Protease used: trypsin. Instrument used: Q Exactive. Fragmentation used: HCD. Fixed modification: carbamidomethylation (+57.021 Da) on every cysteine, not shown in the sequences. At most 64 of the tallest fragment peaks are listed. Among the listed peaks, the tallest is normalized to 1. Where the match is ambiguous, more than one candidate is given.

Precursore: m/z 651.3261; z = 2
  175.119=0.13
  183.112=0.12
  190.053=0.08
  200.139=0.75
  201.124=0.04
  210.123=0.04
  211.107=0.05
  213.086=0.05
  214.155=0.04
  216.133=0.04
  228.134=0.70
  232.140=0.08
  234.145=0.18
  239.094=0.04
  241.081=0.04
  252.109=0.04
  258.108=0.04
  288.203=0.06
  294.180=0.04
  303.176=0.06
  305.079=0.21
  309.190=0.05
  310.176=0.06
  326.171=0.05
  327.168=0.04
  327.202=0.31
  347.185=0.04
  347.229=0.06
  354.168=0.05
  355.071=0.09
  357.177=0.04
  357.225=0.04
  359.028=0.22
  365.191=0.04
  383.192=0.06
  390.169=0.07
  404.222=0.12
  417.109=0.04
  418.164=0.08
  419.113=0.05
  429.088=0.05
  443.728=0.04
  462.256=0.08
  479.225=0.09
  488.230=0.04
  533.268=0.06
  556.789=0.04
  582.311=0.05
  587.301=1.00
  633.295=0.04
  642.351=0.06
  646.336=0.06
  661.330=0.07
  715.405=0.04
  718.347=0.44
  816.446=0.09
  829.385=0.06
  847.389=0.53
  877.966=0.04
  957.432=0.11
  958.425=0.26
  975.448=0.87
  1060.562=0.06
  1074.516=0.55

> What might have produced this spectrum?
1) NLVQEGQETAGR (prob. 0.99)

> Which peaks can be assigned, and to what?
175.119 is y(1), 232.140 is y(2), 303.176 is y(3), 404.222 is y(4), 533.268 is y(5), 661.330 is y(6), 718.347 is y(7), 847.389 is y(8), 975.448 is y(9), 488.230 is y(9)^2, 1074.516 is y(10), 228.134 is b(2), 327.202 is b(3), 829.385 is y(8)-H2O, 957.432 is y(9)-H2O, 958.425 is y(9)-NH3, 479.225 is y(9)-H2O^2, 210.123 is b(2)-H2O, 211.107 is b(2)-NH3, 309.190 is b(3)-H2O, 310.176 is b(3)-NH3, 200.139 is a(2), 258.108 is int. QE, 357.177 is int. VQE

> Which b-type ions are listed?
b2 and b3.